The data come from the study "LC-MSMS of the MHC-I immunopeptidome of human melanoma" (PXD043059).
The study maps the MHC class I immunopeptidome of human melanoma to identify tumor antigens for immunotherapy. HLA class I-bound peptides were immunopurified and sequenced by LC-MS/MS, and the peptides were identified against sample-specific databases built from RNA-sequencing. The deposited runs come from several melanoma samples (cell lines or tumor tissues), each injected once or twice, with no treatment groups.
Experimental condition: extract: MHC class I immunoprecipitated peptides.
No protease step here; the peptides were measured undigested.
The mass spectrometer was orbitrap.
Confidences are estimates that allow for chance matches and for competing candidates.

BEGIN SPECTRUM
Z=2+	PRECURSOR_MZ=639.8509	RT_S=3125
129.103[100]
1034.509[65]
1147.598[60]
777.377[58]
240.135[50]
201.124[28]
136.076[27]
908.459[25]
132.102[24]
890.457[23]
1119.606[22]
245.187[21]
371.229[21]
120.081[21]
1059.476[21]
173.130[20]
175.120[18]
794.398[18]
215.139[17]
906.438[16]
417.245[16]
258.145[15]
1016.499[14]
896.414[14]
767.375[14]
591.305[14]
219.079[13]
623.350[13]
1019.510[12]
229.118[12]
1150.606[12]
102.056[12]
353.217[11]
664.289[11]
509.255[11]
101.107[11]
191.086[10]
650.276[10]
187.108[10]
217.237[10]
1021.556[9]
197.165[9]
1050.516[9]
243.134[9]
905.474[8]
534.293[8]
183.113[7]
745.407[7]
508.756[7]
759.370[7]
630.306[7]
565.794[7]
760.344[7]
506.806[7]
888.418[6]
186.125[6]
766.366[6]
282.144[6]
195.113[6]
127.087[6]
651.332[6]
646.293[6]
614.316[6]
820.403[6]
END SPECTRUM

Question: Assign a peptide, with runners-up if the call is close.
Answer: KEIYNEKELL - very strong

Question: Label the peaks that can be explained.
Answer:
- y1, 132.102
- y2, 245.187
- y6, 745.407
- y8, 1021.556
- y9, 1150.606
- b2, 258.145
- b3, 371.229
- b4, 534.293
- b6, 777.377
- b7, 905.474
- b8, 1034.509
- b9, 1147.598
- y7-H2O, 890.457
- b2-H2O, 240.135
- b3-H2O, 353.217
- b6-H2O, 759.370
- b6-NH3, 760.344
- b8-H2O, 1016.499
- b8-H2O²⁺, 508.756
- b9-NH3²⁺, 565.794
- a1, 101.107
- a9, 1119.606
- int(EI-CO), 215.139
- int(EI), 243.134
- E immonium, 102.056
- Y immonium, 136.076

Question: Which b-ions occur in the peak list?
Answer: b2, b3, b4, b6, b7, b8 and b9.